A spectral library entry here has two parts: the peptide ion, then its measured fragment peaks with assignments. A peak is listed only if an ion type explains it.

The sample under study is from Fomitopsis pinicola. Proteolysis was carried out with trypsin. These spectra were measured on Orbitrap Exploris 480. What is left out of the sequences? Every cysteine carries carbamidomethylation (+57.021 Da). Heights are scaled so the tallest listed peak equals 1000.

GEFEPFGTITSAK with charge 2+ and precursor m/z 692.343
120.081, 589 = immonium F
129.102, 51 = y1-H2O+
159.077, 82 = a2+
187.072, 221 = b2+
200.139, 1000 = y2-H2O+
334.140, 117 = b3+
406.231, 91 = y4+
461.255, 137 = y9++
519.313, 42 = y5+
677.384, 108 = y7+
824.453, 98 = y8+
921.506, 478 = y9+
1050.548, 43 = y10+
Certainty: firm

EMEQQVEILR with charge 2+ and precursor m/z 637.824
175.120, 873 = y1+
233.095, 718 = a2+
243.080, 423 = b2-H2O+
261.091, 321 = b2+
288.205, 480 = y2+
372.120, 233 = b3-H2O+
401.286, 502 = y3+
512.318, 178 = y4-H2O+
530.333, 1000 = y4+
629.395, 822 = y5+
740.423, 222 = y6-NH3+
757.453, 900 = y6+
868.496, 328 = y7-NH3+
885.526, 494 = y7+
1014.552, 573 = y8+
Certainty: firm